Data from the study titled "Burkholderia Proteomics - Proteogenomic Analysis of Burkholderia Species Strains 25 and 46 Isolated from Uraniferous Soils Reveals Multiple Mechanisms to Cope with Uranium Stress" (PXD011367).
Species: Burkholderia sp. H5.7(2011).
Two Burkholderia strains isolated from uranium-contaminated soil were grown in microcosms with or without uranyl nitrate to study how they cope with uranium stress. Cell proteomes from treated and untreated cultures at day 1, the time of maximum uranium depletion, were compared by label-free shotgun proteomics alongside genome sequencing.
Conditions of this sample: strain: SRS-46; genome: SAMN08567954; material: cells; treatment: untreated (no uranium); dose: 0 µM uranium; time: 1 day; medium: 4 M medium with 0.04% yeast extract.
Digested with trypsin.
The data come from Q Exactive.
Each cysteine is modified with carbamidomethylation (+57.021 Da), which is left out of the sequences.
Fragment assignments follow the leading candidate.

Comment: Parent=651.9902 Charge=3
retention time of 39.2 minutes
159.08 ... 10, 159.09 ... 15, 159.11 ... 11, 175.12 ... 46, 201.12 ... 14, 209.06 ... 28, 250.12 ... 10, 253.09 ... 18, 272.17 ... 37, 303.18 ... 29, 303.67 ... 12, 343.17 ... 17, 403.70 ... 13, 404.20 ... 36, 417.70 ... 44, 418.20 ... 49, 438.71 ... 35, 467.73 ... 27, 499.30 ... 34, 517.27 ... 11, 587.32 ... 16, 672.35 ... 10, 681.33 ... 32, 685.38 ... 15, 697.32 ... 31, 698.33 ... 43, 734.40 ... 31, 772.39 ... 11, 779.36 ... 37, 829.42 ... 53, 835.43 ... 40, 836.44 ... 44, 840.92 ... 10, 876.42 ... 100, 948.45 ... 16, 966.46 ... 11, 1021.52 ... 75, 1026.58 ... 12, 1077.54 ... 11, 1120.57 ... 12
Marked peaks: {"159.09": "immonium W", "175.12": "y1", "343.17": "b3", "417.70": "b7++", "587.32": "y5", "697.32": "b6", "734.40": "y6", "835.43": "y7", "1021.52": "y8", "1120.57": "y9"}
Best match: ARDPEQHVWTFGQQVR [90%]
Precursor error: -6.0 ppm | Share of listed intensity explained: 29% | Bond coverage: 8 of 15 | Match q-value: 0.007 | Precursor neutral mass: 1952.949 Da